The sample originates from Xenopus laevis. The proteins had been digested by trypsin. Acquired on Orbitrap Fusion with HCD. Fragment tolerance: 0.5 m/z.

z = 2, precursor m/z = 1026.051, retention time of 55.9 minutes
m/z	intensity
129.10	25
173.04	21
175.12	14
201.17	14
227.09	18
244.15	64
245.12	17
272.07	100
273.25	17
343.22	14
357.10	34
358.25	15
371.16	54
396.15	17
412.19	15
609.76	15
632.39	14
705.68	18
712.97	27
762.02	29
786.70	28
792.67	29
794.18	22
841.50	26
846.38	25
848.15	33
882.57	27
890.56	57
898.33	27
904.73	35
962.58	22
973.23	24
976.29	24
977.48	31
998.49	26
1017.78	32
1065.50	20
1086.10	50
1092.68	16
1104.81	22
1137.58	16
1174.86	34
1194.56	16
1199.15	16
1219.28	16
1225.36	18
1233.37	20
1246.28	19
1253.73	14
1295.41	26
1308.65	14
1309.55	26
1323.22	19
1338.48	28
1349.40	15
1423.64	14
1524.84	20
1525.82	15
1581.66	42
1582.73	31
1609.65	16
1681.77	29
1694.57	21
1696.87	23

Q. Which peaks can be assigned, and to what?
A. 357.10 (y3) | 977.48 (y8) | 1092.68 (y9) | 1308.65 (y11) | 1524.84 (y13) | 1581.66 (y14) | 890.56 (y16^2) | 173.04 (b2) | 272.07 (b3) | 371.16 (b4) | 848.15 (b16^2) | 904.73 (b17^2) | 129.10 (y1-H2O) | 227.09 (y2-NH3) | 343.22 (a4) | 244.15 (y2 or a3) | 1017.78 (precursor-NH3^2) | 1525.82 (y13 isotope) | 1582.73 (y14 isotope)

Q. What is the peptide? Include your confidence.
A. TAVVVGCITDDVRIHDIPK
Match confidence: 99%